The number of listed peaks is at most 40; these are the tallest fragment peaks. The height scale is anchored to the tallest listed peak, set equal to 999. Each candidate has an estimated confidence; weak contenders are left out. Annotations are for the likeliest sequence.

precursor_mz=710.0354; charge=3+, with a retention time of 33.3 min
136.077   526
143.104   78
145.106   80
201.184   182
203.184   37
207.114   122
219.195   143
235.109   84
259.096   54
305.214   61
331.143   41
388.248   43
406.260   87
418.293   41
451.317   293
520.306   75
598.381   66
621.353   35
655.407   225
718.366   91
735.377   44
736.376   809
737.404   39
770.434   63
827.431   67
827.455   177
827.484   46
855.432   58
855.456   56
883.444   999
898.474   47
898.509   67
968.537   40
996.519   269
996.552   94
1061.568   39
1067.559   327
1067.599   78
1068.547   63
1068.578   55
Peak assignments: 451.32: y1 +K(+304.21), 598.38: y2 +F, 655.41: y3 +G, 770.43: y4 +D, 827.46: y5 +G, 898.51: y6 +A, 1061.57: y7 +Y, 406.26: b1 +(+304.21)-T, 520.31: b2 +N, 621.35: b3 +T, 736.38: b4 +D, 883.44: b5 +F, 996.52: b6 +L, 1067.56: b7 +A, 718.37: b4-H2O, 855.46: a5, 968.54: a6, 207.11: int AY-CO, 235.11: int AY, 136.08: imm. Y, 305.21: tag ion
Peptide candidates:
#1 (+304.21)-TNTDFLAYAGDGFK(+304.21) - high
PTMs: an iTRAQ 8-plex tag on the N-terminus and an iTRAQ 8-plex tag on K14; Chemical formula: C83[13C]14H146N22[15N]2O29; Precursor mass error: -11.9 ppm; Share of listed intensity explained: 78%; Cleavages seen: 13 of 13; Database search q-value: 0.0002; Order not shown by the fragments: none

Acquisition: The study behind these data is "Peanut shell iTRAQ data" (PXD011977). The sample was taken from Arachis hypogaea. Recorded for this sample: run type: fraction series; material: shell; extract: high-pH reversed-phase peptide fraction; itraq channels: mixed treatment conditions. Enzyme: trypsin. Mass spectrometer: TripleTOF 5600.